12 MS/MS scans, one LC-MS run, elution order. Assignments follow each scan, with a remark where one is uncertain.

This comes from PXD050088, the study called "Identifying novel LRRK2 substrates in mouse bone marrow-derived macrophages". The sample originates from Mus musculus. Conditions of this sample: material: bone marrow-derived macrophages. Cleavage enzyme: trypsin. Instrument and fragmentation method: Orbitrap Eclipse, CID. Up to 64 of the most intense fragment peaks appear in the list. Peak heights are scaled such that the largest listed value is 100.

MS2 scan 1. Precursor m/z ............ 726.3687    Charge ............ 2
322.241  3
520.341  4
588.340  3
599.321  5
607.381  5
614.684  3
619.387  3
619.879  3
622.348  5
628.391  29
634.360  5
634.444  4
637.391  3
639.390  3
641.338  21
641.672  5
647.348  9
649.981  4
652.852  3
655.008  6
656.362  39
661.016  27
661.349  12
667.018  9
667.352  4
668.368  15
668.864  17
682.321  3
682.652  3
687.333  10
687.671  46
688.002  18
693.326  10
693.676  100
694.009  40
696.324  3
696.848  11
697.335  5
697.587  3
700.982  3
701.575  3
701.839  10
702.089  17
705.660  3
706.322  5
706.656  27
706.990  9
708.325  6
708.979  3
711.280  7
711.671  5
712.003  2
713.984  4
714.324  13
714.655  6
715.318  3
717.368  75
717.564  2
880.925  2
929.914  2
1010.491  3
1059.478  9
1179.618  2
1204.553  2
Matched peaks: none
Call: unassigned

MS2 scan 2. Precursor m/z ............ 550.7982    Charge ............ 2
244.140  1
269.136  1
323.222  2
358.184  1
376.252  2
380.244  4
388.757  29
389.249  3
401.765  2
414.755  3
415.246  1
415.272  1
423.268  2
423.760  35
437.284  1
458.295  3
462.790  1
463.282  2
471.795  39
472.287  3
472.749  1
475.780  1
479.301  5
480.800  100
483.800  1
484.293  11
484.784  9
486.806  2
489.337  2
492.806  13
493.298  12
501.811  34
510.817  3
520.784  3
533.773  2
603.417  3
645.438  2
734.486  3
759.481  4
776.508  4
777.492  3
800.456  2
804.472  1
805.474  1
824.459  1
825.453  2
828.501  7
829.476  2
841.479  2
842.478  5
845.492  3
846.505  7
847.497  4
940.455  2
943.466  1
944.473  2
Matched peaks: 376.252 b1 +[+304.2071]-A, 489.337 b2 +L, 645.438 b3 +R, 759.481 b5 +GG, 380.244 b5(2+), 244.140 y2-H3PO4, 358.184 y4-H3PO4, 828.501 b6-H3PO4, 414.755 b6-H3PO4(2+), 501.811 prec-H3PO4(2+)
Call: [+304.2071]-ALRGGS[+79.9663]R
Certainty: 70%
Other candidates: nothing close

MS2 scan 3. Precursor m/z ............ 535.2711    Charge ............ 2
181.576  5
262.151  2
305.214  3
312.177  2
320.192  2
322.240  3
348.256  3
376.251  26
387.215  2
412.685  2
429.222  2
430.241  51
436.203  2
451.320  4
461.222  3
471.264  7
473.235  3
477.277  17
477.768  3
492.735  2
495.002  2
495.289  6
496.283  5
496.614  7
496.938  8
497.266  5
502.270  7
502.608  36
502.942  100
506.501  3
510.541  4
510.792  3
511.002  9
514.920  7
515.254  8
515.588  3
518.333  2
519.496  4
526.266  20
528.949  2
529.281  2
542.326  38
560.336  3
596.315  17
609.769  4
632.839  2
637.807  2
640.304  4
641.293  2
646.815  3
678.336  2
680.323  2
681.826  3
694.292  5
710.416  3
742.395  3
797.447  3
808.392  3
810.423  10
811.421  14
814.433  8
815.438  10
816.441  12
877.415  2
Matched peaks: 262.151 y2 +SR, 430.241 y4 +PA, 694.292 y6 +PS[+79.9663], 376.251 b1 +[+304.2071]-A, 640.304 b3 +PS[+79.9663], 808.392 b5 +PA, 596.315 y6-H3PO4, 542.326 b3-H3PO4, 710.416 b5-H3PO4, 797.447 b6-H3PO4, 877.415 b6-H2O, 348.256 a1, 526.266 prec-H2O(2+), 305.214 intact tag
Call: [+304.2071]-APS[+79.9663]PASR
Certainty: 35%
Other candidates: nothing close

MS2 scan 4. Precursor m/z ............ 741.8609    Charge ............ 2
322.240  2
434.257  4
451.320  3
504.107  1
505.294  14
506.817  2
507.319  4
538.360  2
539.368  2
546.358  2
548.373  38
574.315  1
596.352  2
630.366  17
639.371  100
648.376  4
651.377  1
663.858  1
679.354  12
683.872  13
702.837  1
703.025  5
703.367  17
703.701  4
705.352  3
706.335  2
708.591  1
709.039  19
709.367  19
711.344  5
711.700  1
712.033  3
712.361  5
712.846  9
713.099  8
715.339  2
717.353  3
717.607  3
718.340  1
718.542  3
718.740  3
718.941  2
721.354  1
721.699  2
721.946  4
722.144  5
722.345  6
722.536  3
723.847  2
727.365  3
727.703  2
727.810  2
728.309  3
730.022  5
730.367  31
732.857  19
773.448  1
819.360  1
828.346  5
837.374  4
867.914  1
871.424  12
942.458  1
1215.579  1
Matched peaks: none
Call: no peptide assigned

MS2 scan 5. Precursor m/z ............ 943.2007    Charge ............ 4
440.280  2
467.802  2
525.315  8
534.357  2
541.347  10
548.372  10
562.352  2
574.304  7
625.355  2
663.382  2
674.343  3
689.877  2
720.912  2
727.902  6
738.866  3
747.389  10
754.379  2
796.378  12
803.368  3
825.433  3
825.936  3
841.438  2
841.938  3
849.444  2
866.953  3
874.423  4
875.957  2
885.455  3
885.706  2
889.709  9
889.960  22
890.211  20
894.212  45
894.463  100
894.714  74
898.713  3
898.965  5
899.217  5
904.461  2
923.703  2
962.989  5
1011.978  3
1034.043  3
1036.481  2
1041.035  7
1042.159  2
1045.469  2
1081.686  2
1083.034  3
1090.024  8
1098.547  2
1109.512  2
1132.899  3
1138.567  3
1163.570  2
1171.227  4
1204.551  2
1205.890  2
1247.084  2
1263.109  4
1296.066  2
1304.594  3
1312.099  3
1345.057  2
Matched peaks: none
Call: none found

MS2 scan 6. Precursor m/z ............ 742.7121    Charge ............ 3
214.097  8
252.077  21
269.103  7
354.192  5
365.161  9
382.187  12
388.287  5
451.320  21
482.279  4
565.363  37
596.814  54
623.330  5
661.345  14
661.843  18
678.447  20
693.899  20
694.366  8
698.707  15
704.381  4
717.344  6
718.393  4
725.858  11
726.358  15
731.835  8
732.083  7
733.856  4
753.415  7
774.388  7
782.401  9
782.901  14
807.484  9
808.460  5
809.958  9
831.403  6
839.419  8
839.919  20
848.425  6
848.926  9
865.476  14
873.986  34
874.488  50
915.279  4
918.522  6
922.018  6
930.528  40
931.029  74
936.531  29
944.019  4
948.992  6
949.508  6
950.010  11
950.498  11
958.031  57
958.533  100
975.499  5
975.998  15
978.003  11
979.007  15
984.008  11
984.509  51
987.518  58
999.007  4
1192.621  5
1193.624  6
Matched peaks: none
Call: unassigned

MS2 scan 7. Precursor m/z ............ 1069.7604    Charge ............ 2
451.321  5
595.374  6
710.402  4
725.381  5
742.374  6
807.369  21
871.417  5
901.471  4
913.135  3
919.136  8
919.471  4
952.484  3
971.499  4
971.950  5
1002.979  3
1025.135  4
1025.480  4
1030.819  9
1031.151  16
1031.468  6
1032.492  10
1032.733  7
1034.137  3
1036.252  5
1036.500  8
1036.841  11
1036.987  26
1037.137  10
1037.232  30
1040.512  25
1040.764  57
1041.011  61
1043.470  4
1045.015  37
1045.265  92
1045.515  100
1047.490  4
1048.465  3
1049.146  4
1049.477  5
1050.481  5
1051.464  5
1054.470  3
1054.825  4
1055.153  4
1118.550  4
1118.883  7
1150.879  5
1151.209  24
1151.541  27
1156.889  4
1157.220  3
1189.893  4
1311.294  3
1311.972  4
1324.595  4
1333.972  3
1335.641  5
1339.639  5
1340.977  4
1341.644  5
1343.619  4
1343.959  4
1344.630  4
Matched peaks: none
Call: unidentified

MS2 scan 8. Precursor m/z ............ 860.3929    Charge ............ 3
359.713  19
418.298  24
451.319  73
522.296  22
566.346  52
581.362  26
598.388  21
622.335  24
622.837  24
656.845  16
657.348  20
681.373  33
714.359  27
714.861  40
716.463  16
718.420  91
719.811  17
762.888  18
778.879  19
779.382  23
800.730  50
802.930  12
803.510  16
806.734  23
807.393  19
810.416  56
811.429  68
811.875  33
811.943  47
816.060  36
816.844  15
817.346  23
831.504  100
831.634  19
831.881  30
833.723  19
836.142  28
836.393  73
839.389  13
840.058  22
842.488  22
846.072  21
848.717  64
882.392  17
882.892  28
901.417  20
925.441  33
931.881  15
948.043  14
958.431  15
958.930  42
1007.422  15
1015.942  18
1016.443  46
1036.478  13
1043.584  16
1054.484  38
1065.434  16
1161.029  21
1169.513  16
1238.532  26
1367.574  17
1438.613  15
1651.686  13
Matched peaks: none
Call: no peptide assigned

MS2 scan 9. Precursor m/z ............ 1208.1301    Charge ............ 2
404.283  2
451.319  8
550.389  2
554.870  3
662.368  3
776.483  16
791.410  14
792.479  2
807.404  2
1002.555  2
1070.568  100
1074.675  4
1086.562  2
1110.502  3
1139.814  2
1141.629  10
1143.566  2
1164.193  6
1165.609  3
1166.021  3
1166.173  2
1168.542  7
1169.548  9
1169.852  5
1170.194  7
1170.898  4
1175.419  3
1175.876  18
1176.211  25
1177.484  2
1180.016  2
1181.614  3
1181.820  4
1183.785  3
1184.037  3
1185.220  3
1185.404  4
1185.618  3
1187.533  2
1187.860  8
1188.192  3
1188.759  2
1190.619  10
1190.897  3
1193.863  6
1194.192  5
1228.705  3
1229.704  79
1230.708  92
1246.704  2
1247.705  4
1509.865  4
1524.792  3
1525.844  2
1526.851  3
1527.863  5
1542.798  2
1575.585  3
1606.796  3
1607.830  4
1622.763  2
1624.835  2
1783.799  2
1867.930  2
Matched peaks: none
Call: no peptide assigned

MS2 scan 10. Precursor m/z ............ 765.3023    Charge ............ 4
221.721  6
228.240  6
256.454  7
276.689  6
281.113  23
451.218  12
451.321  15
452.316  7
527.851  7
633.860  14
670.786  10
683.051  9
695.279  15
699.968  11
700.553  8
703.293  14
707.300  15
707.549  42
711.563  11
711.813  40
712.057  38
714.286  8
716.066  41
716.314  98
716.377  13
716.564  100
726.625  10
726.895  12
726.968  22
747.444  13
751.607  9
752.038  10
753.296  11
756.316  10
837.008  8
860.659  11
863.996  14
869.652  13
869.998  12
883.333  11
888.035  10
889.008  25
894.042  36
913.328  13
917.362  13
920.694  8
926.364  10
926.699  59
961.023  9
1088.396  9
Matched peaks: none
Call: no peptide assigned

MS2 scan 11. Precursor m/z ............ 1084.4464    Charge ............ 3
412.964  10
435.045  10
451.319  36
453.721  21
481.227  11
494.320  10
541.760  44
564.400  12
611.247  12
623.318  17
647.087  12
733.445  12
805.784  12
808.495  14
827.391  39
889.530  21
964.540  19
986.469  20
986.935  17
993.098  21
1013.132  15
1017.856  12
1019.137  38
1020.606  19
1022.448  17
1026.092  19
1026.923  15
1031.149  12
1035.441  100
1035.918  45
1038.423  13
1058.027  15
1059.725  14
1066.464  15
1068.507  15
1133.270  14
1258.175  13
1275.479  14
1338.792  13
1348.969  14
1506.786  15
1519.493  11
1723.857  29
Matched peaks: none
Call: no peptide assigned

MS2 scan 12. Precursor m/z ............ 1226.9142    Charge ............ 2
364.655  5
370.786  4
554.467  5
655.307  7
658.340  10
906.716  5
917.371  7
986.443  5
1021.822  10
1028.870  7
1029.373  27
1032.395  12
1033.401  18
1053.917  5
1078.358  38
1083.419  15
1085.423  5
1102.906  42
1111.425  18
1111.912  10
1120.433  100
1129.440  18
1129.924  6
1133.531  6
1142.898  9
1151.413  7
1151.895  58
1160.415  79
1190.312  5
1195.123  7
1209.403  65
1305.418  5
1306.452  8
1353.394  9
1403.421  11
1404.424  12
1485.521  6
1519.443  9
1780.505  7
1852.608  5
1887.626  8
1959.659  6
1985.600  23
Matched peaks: none
Call: no reliable match